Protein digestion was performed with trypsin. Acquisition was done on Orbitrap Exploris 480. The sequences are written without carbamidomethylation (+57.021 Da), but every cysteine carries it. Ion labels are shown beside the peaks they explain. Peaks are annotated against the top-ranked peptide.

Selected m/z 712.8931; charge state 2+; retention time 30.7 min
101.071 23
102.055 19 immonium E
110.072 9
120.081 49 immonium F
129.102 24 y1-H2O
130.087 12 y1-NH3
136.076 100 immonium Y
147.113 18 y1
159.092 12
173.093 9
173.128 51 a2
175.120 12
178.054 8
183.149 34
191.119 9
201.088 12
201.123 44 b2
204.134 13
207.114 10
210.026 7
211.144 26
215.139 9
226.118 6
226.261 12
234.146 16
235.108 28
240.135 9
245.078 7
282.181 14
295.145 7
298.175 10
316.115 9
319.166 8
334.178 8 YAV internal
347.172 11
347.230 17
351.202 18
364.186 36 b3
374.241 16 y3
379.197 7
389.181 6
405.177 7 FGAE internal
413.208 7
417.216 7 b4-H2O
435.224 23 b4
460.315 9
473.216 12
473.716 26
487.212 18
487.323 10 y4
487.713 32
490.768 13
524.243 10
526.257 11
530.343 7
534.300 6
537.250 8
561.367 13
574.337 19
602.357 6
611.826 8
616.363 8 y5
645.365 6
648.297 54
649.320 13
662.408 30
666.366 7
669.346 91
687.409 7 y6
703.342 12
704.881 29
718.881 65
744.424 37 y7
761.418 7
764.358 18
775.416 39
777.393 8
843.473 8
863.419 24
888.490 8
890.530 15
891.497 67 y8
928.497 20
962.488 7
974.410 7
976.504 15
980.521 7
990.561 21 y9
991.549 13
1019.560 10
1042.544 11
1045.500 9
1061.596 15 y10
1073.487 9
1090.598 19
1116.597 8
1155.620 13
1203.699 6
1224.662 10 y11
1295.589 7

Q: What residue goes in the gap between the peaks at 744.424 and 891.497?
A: Subtraction gives 147.073, which matches the residue mass of phenylalanine (F) (147.068).

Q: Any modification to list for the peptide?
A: None to report.

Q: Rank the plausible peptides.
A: SIYAVFGAEINLK
Estimated probability: 0.99